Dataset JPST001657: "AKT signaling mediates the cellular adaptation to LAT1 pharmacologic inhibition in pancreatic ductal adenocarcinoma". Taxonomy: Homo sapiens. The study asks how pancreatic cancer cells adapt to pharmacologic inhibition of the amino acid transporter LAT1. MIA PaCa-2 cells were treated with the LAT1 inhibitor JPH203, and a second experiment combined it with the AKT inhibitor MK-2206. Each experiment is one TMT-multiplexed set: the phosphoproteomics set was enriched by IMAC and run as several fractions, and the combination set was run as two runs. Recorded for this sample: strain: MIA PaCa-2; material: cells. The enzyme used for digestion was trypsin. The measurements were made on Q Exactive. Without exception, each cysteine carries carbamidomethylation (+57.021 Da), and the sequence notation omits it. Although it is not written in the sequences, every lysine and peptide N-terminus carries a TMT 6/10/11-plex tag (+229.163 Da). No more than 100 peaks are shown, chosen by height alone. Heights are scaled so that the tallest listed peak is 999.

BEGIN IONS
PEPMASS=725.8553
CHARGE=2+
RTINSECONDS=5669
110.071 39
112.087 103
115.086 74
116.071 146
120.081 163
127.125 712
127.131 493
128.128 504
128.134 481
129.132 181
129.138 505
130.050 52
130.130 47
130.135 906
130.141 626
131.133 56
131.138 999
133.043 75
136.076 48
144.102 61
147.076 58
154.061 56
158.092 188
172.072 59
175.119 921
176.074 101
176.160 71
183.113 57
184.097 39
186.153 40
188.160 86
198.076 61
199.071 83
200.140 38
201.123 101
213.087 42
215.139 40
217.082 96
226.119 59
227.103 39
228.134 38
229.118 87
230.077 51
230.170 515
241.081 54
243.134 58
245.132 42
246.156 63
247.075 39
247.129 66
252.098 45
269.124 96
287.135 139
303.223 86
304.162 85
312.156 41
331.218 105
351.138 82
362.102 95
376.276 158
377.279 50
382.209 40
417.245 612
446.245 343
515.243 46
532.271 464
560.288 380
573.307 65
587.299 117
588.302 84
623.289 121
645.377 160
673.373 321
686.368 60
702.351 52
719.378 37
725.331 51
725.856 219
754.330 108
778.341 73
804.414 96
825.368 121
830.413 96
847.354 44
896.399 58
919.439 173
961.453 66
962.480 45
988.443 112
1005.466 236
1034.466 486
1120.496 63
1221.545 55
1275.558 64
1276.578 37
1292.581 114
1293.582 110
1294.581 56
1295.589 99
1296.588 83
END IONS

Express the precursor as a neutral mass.
1449.696 Da [(m/z − 1.00728) × 2].

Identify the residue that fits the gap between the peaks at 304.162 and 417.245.
Gap of 113.083 observed, consistent with residue mass 113.084 for leucine or isoleucine (L/I).

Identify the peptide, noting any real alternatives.
#1 TDNLMDDIER	almost certain, 99%

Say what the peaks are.
175.119 y1; 304.162 y2; 417.245 y3; 532.271 y4; 778.341 y6; 1005.466 y8; 1120.496 y9; 331.218 b1; 446.245 b2; 560.288 b3; 673.373 b4; 804.414 b5; 919.439 b6; 1034.466 b7; 158.092 y1-NH3; 287.135 y2-NH3; 515.243 y4-NH3; 988.443 y8-NH3; 303.223 a1; 645.377 a4; 725.856 prec^2; 200.140 internal NL-CO; 201.123 internal DI-CO; 215.139 internal IE-CO; 228.134 internal NL; 229.118 internal DI; 230.077 internal DN; 243.134 internal IE; 245.132 internal LM; 247.075 internal MD; 362.102 internal MDD; 112.087 imm. R-NH3; 230.170 intact tag; 127.125 reporter ion; 127.131 reporter ion; 128.128 reporter ion; 128.134 reporter ion; 129.132 reporter ion; 129.138 reporter ion; 130.130 reporter ion; 130.135 reporter ion; 130.141 reporter ion; 131.133 reporter ion; 131.138 reporter ion

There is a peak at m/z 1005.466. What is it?
m/z 1005.466 is due to y8, that is, the last 8 residues (NLMDDIER), charge 1+.

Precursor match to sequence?
Referenced to the computed m/z of 725.8559, the error is -0.8 ppm.